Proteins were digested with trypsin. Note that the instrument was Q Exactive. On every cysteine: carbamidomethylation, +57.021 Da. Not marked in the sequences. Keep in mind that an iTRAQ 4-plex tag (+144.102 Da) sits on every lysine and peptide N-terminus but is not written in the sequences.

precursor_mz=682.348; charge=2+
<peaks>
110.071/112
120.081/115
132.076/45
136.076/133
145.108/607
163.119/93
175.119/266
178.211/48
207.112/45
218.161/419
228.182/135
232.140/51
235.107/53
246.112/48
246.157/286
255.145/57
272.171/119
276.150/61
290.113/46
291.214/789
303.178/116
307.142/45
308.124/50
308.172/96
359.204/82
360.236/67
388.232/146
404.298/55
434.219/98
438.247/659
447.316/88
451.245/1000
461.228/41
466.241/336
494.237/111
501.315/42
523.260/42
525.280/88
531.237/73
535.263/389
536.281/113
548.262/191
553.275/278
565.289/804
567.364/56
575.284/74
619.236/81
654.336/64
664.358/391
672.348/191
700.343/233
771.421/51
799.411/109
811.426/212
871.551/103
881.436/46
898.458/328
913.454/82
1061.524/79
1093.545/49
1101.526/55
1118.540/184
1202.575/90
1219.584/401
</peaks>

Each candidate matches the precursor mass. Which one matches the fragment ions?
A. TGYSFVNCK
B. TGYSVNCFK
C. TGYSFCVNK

TGYSFVNCK, candidate A. How many b and y ions match? 15 for A, 9 for B and 11 for C.

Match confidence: 99%
Peak identities: 451.245 y2+ | 565.289 y3+ | 291.214 y1+ | 438.247 a3+ | 145.108 cleaved tag | 218.161 a1+ | 664.358 y4+ | 535.263 b4-H2O+ | 466.241 b3+ | 898.458 y6+ | 246.157 b1+ | 553.275 b4+ | 700.343 b5+ | 811.426 y5+ | 548.262 y3-NH3+ | 672.348 a5+ | 1118.540 y8+ | 136.076 Imm-Y | 303.178 b2+ | 120.081 Imm-F | 799.411 b6+ | 434.219 y2-NH3+ | 525.280 a4+ | 913.454 b7+ | 1061.524 y7+ | 1101.526 y8-NH3+ | 235.107 int(SF) | 771.421 a6+ | 308.124 int(GYS) | 290.113 int(GYS-H2O) | 881.436 y6-NH3+ | 207.112 int(SF-CO)